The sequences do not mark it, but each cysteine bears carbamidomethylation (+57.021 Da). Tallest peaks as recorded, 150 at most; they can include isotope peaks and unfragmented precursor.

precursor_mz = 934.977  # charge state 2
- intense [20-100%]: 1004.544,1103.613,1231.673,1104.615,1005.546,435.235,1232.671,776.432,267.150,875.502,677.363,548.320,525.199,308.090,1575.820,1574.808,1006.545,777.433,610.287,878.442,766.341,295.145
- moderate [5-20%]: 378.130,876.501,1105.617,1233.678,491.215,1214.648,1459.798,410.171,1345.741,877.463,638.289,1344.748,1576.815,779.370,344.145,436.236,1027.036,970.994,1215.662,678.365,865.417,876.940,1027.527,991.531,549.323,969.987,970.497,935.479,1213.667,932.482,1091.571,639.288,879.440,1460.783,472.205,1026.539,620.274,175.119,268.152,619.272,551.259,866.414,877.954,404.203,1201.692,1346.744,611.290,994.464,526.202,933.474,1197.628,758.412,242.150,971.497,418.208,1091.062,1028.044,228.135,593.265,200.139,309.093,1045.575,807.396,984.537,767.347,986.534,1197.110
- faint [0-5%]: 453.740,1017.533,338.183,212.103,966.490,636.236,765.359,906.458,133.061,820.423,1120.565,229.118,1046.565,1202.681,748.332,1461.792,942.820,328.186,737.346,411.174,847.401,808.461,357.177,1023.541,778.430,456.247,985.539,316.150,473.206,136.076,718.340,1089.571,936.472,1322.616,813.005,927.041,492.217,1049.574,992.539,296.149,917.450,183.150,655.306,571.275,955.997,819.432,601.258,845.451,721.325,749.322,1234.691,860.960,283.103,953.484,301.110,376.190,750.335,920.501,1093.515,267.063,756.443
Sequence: FFDDLQVEVVELPYR
Estimated confidence: 0.99
Modifications: none
Chemical formula: C88H129N19O26
Share of listed intensity explained: 73%
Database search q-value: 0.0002
Protein: Serpin-2, putative (8036358, B7Q5W3)
Location: 232-246
Protein's organism: Ixodes scapularis
Measured neutral mass: 1867.939 Da
Order not fixed by the main ion series: none
Annotated peaks: 175.119 [y1]; 338.183 [y2]; 435.235 [y3]; 548.320 [y4]; 677.363 [y5]; 776.432 [y6]; 875.502 [y7]; 1004.544 [y8]; 1103.613 [y9]; 1231.673 [y10]; 1344.748 [y11]; 1574.808 [y13]; 295.145 [b2]; 410.171 [b3]; 525.199 [b4]; 638.289 [b5]; 766.341 [b6]; 865.417 [b7]; 1093.515 [b9]; 418.208 [y3-NH3]; 986.534 [y8-H2O]; 1213.667 [y10-H2O]; 1214.648 [y10-NH3]; 620.274 [b5-H2O]; 748.332 [b6-H2O]; 749.322 [b6-NH3]; 847.401 [b7-H2O]; 267.150 [a2]; 610.287 [a5]; 200.139 [internal QV-CO]; 228.135 [internal QV]; 229.118 [internal DL]; 242.150 [internal LQ]; 328.186 [internal VEV]; 344.145 [internal DDL]; 357.177 [internal DLQ]; 378.130 [internal FDD]; 456.247 [internal DLQV]; 472.205 [internal DDLQ]; 491.215 [internal FDDL]; 136.076 [immonium Y]; 268.152 [a2 iso1]; 296.149 [b2 iso1]; 411.174 [b3 iso1]; 436.236 [y3 iso1]; 473.206 [internal DDLQ iso1]; 492.217 [internal FDDL iso1]; 526.202 [b4 iso1]; 549.323 [y4 iso1]; 611.290 [a5 iso1]; 639.288 [b5 iso1]; 678.365 [y5 iso1]; 767.347 [b6 iso1]; 777.433 [y6 iso1]; 778.430 [y6 iso2]; 866.414 [b7 iso1]; 876.501 [y7 iso1]; 1005.546 [y8 iso1]; 1006.545 [y8 iso2]; 1104.615 [y9 iso1]; 1105.617 [y9 iso2]; 1215.662 [y10-NH3 iso1]; 1232.671 [y10 iso1]; 1233.678 [y10 iso2]; 1234.691 [y10 iso3]; 1345.741 [y11 iso1]; 1346.744 [y11 iso2]; 1575.820 [y13 iso1]; 1576.815 [y13 iso2]

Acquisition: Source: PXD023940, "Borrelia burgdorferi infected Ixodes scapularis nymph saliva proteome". Experimental condition: organism: Ixodes scapularis; material: saliva. The protease used was trypsin. Instrument of acquisition: Q Exactive.